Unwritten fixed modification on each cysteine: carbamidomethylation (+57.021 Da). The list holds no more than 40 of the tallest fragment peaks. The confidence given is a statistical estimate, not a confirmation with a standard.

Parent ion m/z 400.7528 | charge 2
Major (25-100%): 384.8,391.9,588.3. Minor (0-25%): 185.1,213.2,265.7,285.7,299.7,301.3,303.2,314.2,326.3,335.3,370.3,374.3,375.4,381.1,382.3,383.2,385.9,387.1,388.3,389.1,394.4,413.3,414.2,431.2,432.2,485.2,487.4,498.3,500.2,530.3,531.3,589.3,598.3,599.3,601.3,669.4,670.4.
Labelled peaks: {"y3 +GAR": 303.2, "y4 +A": 374.3, "y5 +I": 487.4, "y6 +T": 588.3, "b2 +VL": 213.2, "b3 +T": 314.2, "b5 +IA": 498.3, "a2": 185.1, "prec-H2O++": 391.9, "y4 isotope": 375.4, "y6 isotope": 589.3}
ID: VLTIAGAR
Reliability: 95%
Monoisotopic mass: 799.4916 Da | Backbone bonds with an ion: 4 of 7

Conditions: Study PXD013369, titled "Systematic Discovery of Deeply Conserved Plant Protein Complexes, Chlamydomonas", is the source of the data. Origin (species): Chlamydomonas reinhardtii. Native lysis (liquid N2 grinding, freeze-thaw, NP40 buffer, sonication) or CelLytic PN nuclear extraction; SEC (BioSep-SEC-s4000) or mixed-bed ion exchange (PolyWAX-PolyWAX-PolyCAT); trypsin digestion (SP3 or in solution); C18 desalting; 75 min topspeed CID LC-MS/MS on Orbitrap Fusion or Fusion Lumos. Experimental condition: run type: fraction series; strain: UTEX 2337 (cell wall-less); material: whole cells; extract: nuclear extract (CelLytic PN kit); method: size exclusion fractionation (BioSep-SEC-s4000), Orbitrap Fusion; fraction: 14. Proteins were digested with trypsin. Fragment tolerance: 0.5 m/z.